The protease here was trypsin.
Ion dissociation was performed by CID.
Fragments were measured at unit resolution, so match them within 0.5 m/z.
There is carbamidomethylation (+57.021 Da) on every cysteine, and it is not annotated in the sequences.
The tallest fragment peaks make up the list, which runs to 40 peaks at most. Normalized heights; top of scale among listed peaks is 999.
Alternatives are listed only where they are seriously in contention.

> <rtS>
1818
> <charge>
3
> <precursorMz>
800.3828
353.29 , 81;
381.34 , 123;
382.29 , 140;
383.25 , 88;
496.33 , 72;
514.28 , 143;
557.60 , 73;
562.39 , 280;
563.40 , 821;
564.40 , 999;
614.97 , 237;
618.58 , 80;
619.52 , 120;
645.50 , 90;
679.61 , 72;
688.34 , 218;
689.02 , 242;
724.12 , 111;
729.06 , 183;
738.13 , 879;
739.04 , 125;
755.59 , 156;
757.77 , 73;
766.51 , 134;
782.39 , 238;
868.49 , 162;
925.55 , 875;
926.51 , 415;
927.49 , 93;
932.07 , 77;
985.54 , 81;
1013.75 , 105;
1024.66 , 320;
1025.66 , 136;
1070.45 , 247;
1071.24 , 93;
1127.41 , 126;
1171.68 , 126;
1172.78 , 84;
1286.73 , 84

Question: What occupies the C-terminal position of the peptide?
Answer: Lysine [K].

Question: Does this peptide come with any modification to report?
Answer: Negative.

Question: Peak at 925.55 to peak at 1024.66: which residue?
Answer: Between the peaks lies a gap of 99.11, matching valine (V), for which the residue mass is 99.07.

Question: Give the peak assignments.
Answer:
y7 868.49
y8 +G 925.55
y9 +V 1024.66
y10 +F 1171.68
y11 +D 1286.73
b5 514.28
b10 985.54
b12^2+ +GA 557.60
b13^2+ +D 614.97
b14^2+ +F 688.34
b15^2+ +V 738.13
b16^2+ +G 766.51
b19^2+ +DTD 932.07
b20^2+ +Y 1013.75
b21^2+ +I 1070.45
b22^2+ +N 1127.41
b5-H2O 496.33
b15-H2O^2+ 729.06
y8 M+1 926.51
y9 M+1 1025.66
y10 M+1 1172.78

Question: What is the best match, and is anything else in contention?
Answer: GEKAKEAEAAGADFVGDTDYINK [99%]

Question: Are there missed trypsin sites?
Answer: No cut occurred after K3 and K5, so the count is 2.

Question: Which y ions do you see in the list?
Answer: y7, y8, y9, y10 and y11.